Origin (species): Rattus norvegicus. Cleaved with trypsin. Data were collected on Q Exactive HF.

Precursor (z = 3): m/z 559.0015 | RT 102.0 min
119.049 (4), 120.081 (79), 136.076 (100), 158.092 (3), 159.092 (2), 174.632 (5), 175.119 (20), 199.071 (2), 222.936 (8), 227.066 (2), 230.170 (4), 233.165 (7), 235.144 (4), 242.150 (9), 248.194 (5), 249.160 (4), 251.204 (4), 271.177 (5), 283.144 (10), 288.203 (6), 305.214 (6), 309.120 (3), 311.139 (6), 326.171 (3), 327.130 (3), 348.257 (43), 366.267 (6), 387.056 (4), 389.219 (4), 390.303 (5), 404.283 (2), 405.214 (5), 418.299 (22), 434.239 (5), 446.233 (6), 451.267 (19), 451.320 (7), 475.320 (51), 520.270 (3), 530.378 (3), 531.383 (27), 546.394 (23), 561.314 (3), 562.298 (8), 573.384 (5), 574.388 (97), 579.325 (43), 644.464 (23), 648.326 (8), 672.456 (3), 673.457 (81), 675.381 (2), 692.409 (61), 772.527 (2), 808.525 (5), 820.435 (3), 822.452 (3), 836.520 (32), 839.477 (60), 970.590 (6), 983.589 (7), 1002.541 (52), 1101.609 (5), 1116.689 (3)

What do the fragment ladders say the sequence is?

The precursor at m/z 559.0015, charge 3+, has a neutral mass of 1673.983 Da.

The y ladder begins at 19.018 (water plus a proton) and is read from the C-terminus:
y1 175.119: +156.101 = R
y2 288.203: +113.084 = L/I
y3 451.267: +163.064 = Y
y4 579.325: +128.058 = Q
y5 692.409: +113.084 = L/I
y6 839.477: +147.068 = F
y7 1002.541: +163.064 = Y
y8 1101.609: +99.068 = V
How far from the last y ion to MH+? 573.38 = possibly L/I + R, after taking off the terminal +304.21

Here is the b series, read from the N-terminus and starting from a proton (1.007):
b1 418.299: +417.292 = L/I with the terminal +304.21
b2 475.320: +57.021 = G
b3 574.388: +99.068 = V
b4 673.457: +99.069 = V
b5 836.520: +163.063 = Y
b6 983.589: +147.069 = F

Spectrum assigned to [TMTpro]-LGVVYFLQYIR (calc. 1673.983 Da). Note that the steps do not separate L from I.

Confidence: 99%
What each peak is:
* 120.081 = F immonium
* 136.076 = Y immonium
* 158.092 = y(1)-NH3
* 175.119 = y(1)
* 242.150 = int LQ
* 271.177 = y(2)-NH3
* 283.144 = int YF-CO
* 288.203 = y(2)
* 305.214 = tag ion
* 311.139 = int YF
* 389.219 = int FLQ
* 390.303 = a(1)
* 405.214 = int LQY
* 418.299 = b(1)
* 434.239 = y(3)-NH3
* 451.267 = y(3)
* 475.320 = b(2)
* 546.394 = a(3)
* 561.314 = y(4)-H2O
* 562.298 = y(4)-NH3
* 574.388 = b(3)
* 579.325 = y(4)
* 673.457 = b(4)
* 675.381 = y(5)-NH3
* 692.409 = y(5)
* 808.525 = a(5)
* 822.452 = y(6)-NH3
* 836.520 = b(5)
* 839.477 = y(6)
* 983.589 = b(6)
* 1002.541 = y(7)
* 1101.609 = y(8)